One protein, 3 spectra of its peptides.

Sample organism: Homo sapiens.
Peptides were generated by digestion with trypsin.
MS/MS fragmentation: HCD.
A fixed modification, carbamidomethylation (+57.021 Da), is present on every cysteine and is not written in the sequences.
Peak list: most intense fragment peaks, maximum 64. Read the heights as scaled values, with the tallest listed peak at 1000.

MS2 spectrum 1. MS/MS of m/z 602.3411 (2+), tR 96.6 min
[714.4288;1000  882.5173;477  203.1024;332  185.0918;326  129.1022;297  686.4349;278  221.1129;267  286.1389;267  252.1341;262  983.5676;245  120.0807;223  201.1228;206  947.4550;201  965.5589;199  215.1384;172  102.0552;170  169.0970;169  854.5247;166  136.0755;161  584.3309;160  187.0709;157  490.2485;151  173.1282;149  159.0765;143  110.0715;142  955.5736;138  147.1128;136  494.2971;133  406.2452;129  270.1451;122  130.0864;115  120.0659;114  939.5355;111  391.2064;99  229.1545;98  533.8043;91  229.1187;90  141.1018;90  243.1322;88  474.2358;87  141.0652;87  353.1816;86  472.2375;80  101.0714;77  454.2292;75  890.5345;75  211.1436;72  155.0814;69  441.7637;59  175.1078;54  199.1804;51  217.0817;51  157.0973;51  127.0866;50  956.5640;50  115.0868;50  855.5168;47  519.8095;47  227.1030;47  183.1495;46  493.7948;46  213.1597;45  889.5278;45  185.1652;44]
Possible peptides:
- FSRPLLPATTT | almost certain, 99%
Fragment matches: 120.0659 is y(1); 221.1129 is y(2); 490.2485 is y(5); 391.2064 is b(3); 714.4288 is b(6); 406.2452 is b(7)^2; 882.5173 is b(8); 441.7637 is b(8)^2; 983.5676 is b(9); 102.0552 is y(1)-18; 203.1024 is y(2)-18; 472.2375 is y(5)-18; 965.5589 is b(9)-18; 533.8043 is b(10)-18^2; 686.4349 is a(6); 854.5247 is a(8); 955.5736 is a(9); 252.1341 is PAT-18 internal; 270.1451 is PAT internal; 120.0807 is Imm-F

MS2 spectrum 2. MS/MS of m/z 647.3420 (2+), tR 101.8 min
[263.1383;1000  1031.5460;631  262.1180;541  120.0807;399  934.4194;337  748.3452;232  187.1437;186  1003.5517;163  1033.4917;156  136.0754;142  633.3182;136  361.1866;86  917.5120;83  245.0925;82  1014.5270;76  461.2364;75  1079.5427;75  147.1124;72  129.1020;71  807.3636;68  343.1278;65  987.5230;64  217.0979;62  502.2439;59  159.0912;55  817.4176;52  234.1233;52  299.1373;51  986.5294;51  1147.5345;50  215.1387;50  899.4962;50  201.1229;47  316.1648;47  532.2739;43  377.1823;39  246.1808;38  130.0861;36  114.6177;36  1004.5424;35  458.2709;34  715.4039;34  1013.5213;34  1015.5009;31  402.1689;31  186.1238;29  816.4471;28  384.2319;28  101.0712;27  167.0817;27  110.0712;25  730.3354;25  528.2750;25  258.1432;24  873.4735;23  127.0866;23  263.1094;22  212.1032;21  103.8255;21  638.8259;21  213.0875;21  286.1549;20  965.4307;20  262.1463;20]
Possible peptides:
- TISRIGSTTNPF | almost certain, 99%
Fragment matches: 263.1383 is y(2); 377.1823 is y(3); 1079.5427 is y(10); 215.1387 is b(2); 458.2709 is b(4); 715.4039 is b(7); 816.4471 is b(8); 917.5120 is b(9); 1031.5460 is b(10); 899.4962 is b(9)-18; 1013.5213 is b(10)-18; 1014.5270 is b(10)-17; 187.1437 is a(2); 1003.5517 is a(10); 638.8259 is prec-17^2; 201.1229 is IS internal; 212.1032 is NP internal; 258.1432 is IGS internal; 120.0807 is Imm-F

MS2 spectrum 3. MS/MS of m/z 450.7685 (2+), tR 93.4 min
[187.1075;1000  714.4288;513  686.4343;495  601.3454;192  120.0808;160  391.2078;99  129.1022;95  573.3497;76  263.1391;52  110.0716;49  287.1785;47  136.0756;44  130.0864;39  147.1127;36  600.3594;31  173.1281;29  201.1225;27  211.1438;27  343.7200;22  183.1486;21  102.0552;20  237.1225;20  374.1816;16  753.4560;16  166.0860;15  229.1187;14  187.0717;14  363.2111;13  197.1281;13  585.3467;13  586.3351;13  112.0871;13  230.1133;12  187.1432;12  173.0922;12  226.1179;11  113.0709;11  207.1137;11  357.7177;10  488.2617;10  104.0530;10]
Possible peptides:
- FSRPLLPA | highly likely, 95%
Fragment matches: 187.1075 is y(2); 753.4560 is y(7); 391.2078 is b(3); 488.2617 is b(4); 601.3454 is b(5); 714.4288 is b(6); 357.7177 is b(6)^2; 374.1816 is b(3)-17; 207.1137 is a(2); 363.2111 is a(3); 573.3497 is a(5); 686.4343 is a(6); 183.1486 is PL-28 internal; 211.1438 is PL internal; 112.0871 is Imm-R-17; 120.0808 is Imm-F

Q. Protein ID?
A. PH and SEC7 domain-containing protein 3 (PSD3, Q9NYI0).

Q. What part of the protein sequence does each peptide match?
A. TISRIGSTTNPF (764-775), FSRPLLPA (915-922), FSRPLLPATTT (915-925).

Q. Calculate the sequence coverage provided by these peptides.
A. 23 of 1048 residues covered (2%).